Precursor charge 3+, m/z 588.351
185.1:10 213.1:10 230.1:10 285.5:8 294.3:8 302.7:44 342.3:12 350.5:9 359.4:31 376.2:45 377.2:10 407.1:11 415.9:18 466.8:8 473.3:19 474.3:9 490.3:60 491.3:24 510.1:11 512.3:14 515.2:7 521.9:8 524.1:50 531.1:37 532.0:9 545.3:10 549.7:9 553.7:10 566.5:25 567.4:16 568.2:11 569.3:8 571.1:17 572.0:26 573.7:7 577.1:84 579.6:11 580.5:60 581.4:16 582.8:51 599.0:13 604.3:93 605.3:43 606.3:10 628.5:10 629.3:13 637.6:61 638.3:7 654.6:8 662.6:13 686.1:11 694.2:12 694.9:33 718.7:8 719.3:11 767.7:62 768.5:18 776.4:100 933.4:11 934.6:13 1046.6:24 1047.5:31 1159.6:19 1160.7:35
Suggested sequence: LVNLQHLDLLNNK(+229.16) (0.99)
Modifications: a TMT 6/10/11-plex tag on K13
Chemical formula: C76[13C]4H136N21[15N]O22
Backbone bonds with an ion: 8 of 12
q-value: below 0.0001
Protein: Leucine-rich repeat-containing protein 59 (LRRC59, Q96AG4)
Protein positions: 84-96
Species: Homo sapiens
Residues the ladder does not order: L1-V2, Q5-D8
Peak labels:
776.4 y11++
604.3 y3+
637.6 b11++
580.5 b10++
490.3 y2+
524.1 b9++
376.2 y1+
302.7 y3++
605.3 y3+ isotope
359.4 y4++
1046.6 b9+
491.3 y2+ isotope
473.3 y6++ or y2-NH3+
1159.6 b10+
415.9 y5++
662.6 y9++
933.4 b8+
719.3 y10++
185.1 a2+
213.1 b2+
377.2 y1+ isotope
628.5 b11-H2O++

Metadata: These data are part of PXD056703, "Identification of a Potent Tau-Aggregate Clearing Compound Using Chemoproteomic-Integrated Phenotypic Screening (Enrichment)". Taxonomy: Homo sapiens. Sample conditions: strain: SH-SY5Y; material: cell lysate; extract: streptavidin enrichment of probe-labelled proteins. The peptides result from digestion with trypsin. Fragmentation: CID; instrument: Orbitrap Fusion Lumos. Low-resolution MS/MS; allow 0.5 m/z on fragment masses.